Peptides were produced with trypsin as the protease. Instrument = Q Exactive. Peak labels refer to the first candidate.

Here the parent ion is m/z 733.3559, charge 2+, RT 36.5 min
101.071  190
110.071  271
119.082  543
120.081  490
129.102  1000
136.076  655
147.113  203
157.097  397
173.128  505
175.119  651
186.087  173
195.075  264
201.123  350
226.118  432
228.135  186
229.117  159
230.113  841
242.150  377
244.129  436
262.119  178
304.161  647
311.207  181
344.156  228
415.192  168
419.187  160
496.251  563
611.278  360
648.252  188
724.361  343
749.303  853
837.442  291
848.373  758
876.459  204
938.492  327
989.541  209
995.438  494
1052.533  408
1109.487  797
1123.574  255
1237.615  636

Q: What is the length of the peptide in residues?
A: 13 amino acid residues.

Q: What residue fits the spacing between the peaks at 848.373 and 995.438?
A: Spacing 147.065 -> phenylalanine (F), residue mass 147.068.

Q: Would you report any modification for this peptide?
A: Nope.

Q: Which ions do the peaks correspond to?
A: 175.12 [y1 +R] | 304.16 [y2 +E] | 419.19 [y3 +D] | 648.25 [y5 +ND] | 749.30 [y6 +T] | 848.37 [y7 +V] | 995.44 [y8 +F] | 1109.49 [y9 +N] | 157.10 [b2 +GV] | 244.13 [b3 +S] | 226.12 [b3-H2O] | 129.10 [a2] | 173.13 [internal SI-CO] | 201.12 [internal SI] | 228.14 [internal IN] | 262.12 [internal NF] | 120.08 [imm(F)]

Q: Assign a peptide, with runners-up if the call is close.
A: GVSINFVTNDDER, probability 90%

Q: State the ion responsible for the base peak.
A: m/z 129.102, ion a2, the first 2 residues (GV), charge 1+, minus CO.

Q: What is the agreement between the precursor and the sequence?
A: Compared with the calculated m/z (733.3495), the error amounts to +8.7 ppm.

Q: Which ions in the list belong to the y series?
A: y1, y2, y3, y5, y6, y7, y8 and y9.